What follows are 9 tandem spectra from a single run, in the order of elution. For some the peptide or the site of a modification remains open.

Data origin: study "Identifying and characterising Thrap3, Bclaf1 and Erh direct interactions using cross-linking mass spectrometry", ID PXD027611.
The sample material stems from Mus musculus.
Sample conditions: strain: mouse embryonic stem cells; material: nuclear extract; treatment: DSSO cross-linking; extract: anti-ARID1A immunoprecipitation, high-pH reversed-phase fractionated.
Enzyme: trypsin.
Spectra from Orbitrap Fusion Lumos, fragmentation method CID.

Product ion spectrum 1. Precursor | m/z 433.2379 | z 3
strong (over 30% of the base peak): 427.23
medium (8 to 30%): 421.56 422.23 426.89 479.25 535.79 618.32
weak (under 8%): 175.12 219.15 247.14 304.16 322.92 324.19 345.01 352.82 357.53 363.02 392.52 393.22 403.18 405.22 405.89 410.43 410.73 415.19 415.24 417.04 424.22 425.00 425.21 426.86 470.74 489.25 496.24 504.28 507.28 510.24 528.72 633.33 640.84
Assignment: QVLNTHYVAPR [unlikely]
Labelled peaks: 175.12 (y1); 324.19 (b3-NH3); 357.53 (y9+++); 422.23 (y7++); 427.23 (prec-H2O+++); 470.74 (y8-NH3++); 479.25 (y8++); 535.79 (y9++)

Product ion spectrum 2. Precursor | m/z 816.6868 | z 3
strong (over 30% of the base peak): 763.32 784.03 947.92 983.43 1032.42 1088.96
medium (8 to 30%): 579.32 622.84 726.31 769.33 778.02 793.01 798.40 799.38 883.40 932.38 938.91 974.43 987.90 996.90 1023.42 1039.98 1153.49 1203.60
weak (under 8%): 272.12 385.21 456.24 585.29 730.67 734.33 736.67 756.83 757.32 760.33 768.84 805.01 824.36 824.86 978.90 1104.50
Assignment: AAELAETQS[Phospho]EEEKEEDFREK [probable]
Monoisotopic mass: 2447.0377 Da | Mass error: +0.3 ppm | Source protein: WD repeat and HMG-box DNA-binding protein 1 (Wdhd1, P59328) | Protein positions: 813-832
Labelled peaks: 272.12 (b3); 385.21 (b4); 456.24 (b5); 579.32 (y4); 585.29 (b6); 726.31 (y17+++); 734.33 (y11++); 768.84 (y12-H3PO4++); 784.03 (prec-H3PO4+++); 793.01 (y19+++); 883.40 (y14-H3PO4++); 932.38 (y14++); 947.92 (y15-H3PO4++); 983.43 (y16-H3PO4++); 987.90 (y15-H2O++); 996.90 (y15++); 1023.42 (y16-H2O++); 1032.42 (y16++); 1039.98 (y17-H3PO4++); 1088.96 (y17++); 1104.50 (y18-H3PO4++); 1153.49 (y18++)

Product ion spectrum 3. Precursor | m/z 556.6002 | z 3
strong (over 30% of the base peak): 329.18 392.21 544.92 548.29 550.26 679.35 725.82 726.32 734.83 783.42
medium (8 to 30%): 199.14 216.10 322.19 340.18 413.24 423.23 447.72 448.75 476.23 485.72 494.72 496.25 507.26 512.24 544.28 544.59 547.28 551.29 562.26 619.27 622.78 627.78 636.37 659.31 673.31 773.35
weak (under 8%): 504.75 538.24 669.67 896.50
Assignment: VVDVMDNSQQQTFR as its M+1 isotope [confident]
Monoisotopic mass: 1665.7781 Da | Source protein: WD repeat and HMG-box DNA-binding protein 1 (Wdhd1, P59328) | Protein positions: 120-133
Labelled peaks: 199.14 (b2); 216.10 (internal-SQ); 322.19 (y2); 340.18 (y5++); 413.24 (b4); 423.23 (y3); 447.72 (y7++); 504.75 (y8++); 544.28 (b5); 550.26 (prec-H2O+++); 551.29 (y4); 562.26 (y9++); 619.27 (y10-NH3++); 627.78 (y10++); 659.31 (b6); 679.35 (y5); 725.82 (y12-H2O++); 726.32 (y12-H2O++ isotope); 734.83 (y12++); 773.35 (b7)

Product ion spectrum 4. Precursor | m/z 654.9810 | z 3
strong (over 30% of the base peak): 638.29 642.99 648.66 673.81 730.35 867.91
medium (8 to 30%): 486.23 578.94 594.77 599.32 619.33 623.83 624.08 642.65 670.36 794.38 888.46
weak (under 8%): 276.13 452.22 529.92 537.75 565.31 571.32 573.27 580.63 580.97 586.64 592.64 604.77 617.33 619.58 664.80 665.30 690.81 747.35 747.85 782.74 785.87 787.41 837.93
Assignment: EVFQIASNDHDAAINRY [confident]
Monoisotopic mass: 1961.9232 Da | Mass error: -1.0 ppm
Labelled peaks: 276.13 (internal-FQ); 452.22 (y3); 486.23 (b4-H2O); 529.92 (y14+++); 537.75 (y9++); 565.31 (y4); 578.94 (y15+++); 594.77 (y10++); 599.32 (b5-H2O); 617.33 (b5); 638.29 (y11++); 664.80 (y12-H2O++); 665.30 (y12-NH3++); 670.36 (b6-H2O); 673.81 (y12++); 690.81 (b13-H2O++); 730.35 (y13++); 747.35 (b14-H2O++); 747.85 (b14-NH3++); 785.87 (y14-NH3++); 794.38 (y14++); 867.91 (y15++)

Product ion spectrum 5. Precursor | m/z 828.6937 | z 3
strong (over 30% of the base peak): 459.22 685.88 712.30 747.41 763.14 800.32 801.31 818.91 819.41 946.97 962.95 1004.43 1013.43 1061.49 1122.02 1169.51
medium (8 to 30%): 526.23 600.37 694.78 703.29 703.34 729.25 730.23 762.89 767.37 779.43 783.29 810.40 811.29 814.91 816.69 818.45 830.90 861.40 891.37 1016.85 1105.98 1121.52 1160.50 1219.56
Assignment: HDSYGNQFSTQGTPSSSPFPSQQ [possible]
Labelled peaks: 459.22 (y4); 703.29 (b13-H2O++); 703.34 (y6); 712.30 (b13++); 891.37 (b17++); 1004.43 (b19-H2O++); 1013.43 (b19++); 1061.49 (y10); 1160.50 (b22-H2O++); 1169.51 (b22++); 1219.56 (y12)

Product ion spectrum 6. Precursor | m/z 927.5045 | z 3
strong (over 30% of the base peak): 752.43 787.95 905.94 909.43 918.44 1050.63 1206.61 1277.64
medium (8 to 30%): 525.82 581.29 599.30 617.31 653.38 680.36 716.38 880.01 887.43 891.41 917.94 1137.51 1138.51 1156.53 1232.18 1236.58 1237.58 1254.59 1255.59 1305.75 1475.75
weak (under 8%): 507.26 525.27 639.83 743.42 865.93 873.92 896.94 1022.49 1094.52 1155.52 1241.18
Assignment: NANPPNSDLVALAPTPSAPPPTLALVSR [possible]
Labelled peaks: 525.82 (y10++); 653.38 (y13++); 743.42 (y15-H2O++); 752.43 (y15++); 787.95 (y16++); 880.01 (y18++); 1022.49 (b10); 1050.63 (y10); 1206.61 (b12); 1232.18 (y25-H2O++); 1241.18 (y25++); 1277.64 (b13); 1305.75 (y13); 1475.75 (b15)

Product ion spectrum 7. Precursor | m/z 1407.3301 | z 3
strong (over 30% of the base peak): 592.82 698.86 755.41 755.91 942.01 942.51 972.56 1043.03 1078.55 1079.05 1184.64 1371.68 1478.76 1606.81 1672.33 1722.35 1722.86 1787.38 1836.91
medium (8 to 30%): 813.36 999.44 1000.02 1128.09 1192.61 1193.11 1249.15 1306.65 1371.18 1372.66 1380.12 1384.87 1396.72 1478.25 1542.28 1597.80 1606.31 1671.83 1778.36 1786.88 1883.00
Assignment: EMDGDVETMQQTIEDLEVASDPLYLPDPDPTKFPINR as its M+1 isotope [confident]
Monoisotopic mass: 4217.9661 Da | Source protein: DCC-interacting protein 13-alpha (Appl1, Q8K3H0) | Protein positions: 239-275
Labelled peaks: 592.82 (y10++); 698.86 (y12++); 755.41 (y13++); 755.91 (y13++ isotope); 942.01 (y16++); 942.51 (y16++ isotope); 972.56 (y8); 1043.03 (y18++); 1078.55 (y19++); 1079.05 (y19++ isotope); 1128.09 (y20++); 1184.64 (y10); 1192.61 (y21++); 1193.11 (y21++ isotope); 1249.15 (y22++); 1306.65 (y23++); 1371.18 (y24++); 1371.68 (y24++ isotope); 1396.72 (y12); 1478.25 (y26++); 1478.76 (y26++ isotope); 1542.28 (y27++); 1597.80 (y28-NH3++); 1606.31 (y28++); 1606.81 (y28++ isotope); 1671.83 (y29++); 1672.33 (y29++ isotope); 1722.35 (y30++); 1722.86 (y30++ isotope); 1778.36 (y31-NH3++); 1786.88 (y31++); 1787.38 (y31++ isotope); 1883.00 (y16)

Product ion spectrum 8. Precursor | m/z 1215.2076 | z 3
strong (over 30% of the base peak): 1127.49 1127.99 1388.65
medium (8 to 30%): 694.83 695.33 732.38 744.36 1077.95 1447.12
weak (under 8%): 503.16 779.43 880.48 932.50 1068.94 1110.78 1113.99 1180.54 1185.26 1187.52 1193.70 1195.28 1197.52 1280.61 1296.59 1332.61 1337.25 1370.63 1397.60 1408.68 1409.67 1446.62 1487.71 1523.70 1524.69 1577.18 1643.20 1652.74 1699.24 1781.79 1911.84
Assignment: AFLQAILEHEEQDEEEDEVPDDETVNQMIAR as its M+1 isotope [unlikely]; AFLQAILEHEEQ[Deamidated]DEEEDEVPDDETVNQMIAR [unlikely]; AFLQ[Deamidated]AILEHEEQDEEEDEVPDDETVNQMIAR [unlikely]
Labelled peaks, taking the likeliest candidate: 503.16 (internal-DEEE); 694.83 (y12++); 695.33 (y12++ isotope); 732.38 (y6); 744.36 (y13++); 932.50 (y8); 1127.99 (b19++); 1370.63 (y12-H2O); 1388.65 (y12); 1397.60 (b24-H2O++); 1447.12 (b25-H2O++); 1487.71 (y13); 1577.18 (b27++); 1699.24 (b29++); 1911.84 (b16)

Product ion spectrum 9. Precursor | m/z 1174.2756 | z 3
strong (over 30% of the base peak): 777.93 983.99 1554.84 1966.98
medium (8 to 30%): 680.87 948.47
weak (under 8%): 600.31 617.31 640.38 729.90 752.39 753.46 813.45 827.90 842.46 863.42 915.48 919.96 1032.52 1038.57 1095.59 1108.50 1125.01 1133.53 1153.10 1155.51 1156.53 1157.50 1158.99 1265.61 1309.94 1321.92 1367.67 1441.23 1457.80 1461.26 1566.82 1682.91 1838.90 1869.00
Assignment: GAGGFPLPPLS[Phospho]PGGGAVAAALGAPPPPAGPGMLPSPALR [likely]
Labelled peaks: 600.31 (b7); 640.38 (y6); 680.87 (y14++); 753.46 (y7); 777.93 (y16++); 813.45 (y17++); 1038.57 (y10); 1095.59 (y11); 1457.80 (y15); 1461.26 (y32++); 1554.84 (y16); 1682.91 (y18); 1838.90 (b21); 1869.00 (b23-H3PO4); 1966.98 (b23)